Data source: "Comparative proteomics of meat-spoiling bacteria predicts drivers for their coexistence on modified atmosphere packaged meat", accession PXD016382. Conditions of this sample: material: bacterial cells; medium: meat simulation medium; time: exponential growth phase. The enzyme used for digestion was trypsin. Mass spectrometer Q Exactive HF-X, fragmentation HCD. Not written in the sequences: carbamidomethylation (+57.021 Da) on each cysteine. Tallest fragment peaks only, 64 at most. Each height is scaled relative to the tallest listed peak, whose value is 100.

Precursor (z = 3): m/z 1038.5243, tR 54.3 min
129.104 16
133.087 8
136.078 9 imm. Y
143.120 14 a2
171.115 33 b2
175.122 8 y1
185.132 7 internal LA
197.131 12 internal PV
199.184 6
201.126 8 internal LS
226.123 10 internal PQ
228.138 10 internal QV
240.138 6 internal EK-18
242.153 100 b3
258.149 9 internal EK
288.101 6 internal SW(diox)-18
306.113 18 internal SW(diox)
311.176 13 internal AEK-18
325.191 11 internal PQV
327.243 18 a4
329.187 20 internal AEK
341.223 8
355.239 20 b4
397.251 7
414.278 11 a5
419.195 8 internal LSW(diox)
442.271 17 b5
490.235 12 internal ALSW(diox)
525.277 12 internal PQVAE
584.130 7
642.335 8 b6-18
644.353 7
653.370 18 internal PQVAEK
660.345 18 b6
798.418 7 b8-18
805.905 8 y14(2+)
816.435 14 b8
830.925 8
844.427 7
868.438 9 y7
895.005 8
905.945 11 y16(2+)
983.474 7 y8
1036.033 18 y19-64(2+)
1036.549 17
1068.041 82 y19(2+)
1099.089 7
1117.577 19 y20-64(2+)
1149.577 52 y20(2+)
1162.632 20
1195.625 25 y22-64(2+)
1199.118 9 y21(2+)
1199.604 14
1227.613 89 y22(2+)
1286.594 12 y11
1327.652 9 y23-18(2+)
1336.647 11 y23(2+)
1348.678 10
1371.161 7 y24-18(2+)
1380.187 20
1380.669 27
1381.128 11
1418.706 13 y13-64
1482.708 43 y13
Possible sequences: {"GLALSW(diox)GVYPQVAEKPVSTDDM(ox)FNLATR": "40%"}
Neutral mass: 3112.551 Da